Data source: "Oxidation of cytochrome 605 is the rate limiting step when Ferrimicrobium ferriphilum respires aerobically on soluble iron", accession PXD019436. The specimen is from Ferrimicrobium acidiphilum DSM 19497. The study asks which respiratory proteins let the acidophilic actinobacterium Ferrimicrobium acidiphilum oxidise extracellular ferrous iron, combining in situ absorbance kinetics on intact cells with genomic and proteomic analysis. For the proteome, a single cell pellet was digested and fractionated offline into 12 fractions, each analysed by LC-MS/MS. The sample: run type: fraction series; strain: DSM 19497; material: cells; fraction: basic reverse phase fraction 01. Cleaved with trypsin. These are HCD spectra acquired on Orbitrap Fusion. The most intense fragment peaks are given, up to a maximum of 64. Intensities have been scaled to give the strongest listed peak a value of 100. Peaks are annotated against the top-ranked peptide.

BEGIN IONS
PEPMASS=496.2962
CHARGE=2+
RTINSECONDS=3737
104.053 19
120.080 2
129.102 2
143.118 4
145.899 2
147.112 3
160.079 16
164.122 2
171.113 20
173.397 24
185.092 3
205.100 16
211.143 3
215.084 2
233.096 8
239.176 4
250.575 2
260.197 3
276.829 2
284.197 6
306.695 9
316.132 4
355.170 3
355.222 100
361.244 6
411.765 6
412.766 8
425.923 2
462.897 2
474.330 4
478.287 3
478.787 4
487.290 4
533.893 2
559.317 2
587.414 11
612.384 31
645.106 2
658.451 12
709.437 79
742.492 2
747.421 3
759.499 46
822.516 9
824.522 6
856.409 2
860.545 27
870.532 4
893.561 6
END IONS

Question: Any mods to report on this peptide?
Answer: None.

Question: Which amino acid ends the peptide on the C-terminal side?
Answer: That is lysine (K).

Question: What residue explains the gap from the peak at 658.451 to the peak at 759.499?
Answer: The two peaks differ by 101.048; this matches threonine (T), residue mass 101.048.

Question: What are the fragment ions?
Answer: {"104.053": "imm. M", "129.102": "y1-H2O", "147.112": "y1", "205.100": "a2", "215.084": "b2-H2O", "233.096": "b2", "260.197": "y2", "316.132": "b3-H2O", "361.244": "y3", "474.330": "y4", "487.290": "p-H2O^2+", "587.414": "y5", "658.451": "y6", "759.499": "y7", "860.545": "y8"}

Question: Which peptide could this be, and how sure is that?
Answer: MTTALLTLK
Conf.: 0.99
Probably mixed in: VALPPGLGLR, charge 2, m/z 496.82; its peaks: b2 171.113, b3 284.197, y6 612.384, y7 709.437, y8 822.516, y9 893.561